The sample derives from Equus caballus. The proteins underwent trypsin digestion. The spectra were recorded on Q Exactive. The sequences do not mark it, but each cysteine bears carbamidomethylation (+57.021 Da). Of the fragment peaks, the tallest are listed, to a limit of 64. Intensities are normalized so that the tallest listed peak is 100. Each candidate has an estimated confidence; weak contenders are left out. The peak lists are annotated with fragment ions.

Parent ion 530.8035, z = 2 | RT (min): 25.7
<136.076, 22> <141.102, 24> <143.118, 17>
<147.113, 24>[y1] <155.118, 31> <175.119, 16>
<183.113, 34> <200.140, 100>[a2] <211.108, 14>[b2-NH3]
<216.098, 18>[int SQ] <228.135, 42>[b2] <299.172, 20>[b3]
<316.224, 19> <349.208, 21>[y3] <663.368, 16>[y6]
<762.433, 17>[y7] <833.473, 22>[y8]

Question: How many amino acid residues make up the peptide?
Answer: Residue count: 10.

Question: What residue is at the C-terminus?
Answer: K (lysine).

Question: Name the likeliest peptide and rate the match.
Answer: {"NLAVSQVTTK": "secure"}

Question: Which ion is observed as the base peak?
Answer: The signal at m/z 200.140 corresponds to a2, namely the first 2 residues (NL), charge 1+, minus CO.

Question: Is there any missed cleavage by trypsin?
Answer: None were missed.

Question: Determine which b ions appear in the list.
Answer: b2 and b3.

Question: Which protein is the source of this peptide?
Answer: Beta-1,4-N-acetyl-galactosaminyltransferase 1 (B4GALNT1, A0A3Q2GXU4), residues 385 to 394.